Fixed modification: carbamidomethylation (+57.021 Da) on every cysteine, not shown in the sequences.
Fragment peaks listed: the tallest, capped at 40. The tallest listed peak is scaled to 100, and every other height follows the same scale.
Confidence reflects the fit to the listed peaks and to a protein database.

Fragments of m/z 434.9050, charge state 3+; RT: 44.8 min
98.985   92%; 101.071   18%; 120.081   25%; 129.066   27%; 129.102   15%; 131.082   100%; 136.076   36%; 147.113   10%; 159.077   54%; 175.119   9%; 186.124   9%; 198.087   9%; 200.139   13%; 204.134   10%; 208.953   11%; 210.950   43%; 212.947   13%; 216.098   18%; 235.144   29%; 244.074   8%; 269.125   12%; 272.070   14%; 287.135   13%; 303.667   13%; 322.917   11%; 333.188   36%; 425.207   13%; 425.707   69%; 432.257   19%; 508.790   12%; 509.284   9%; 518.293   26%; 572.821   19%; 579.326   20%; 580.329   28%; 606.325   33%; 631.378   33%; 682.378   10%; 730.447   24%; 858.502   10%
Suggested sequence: SAGASAQVLGKEGK [near certain, 99%]
Error: -0.6 ppm
Matched intensity: 40%
Cleavages seen: 9 of 13
Protein: Large ribosomal subunit protein uL2 (rplB, P60431)
Species: Staphylococcus aureus
Neutral mass: 1301.693 Da
Identified fragments: immonium Q = 101.071, y1-18 = 129.102, a2 = 131.082, y1 = 147.113, b2 = 159.077, y2-18 = 186.124, b3-18 = 198.087, y2 = 204.134, b3 = 216.098, b4-18 = 269.125, b4 = 287.135, y10^2 = 508.790, y5 = 518.293, y12^2 = 572.821, y6 = 631.378, y7 = 730.447, y8 = 858.502

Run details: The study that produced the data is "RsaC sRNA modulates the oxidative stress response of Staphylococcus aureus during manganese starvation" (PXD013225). The sample derives from Staphylococcus aureus. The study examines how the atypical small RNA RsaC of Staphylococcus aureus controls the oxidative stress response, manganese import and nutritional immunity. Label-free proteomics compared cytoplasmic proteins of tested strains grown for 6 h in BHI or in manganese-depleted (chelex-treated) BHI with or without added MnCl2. Experimental condition: material: cytoplasmic proteins; method: label-free nanoLC-MS/MS. Enzyme: trypsin.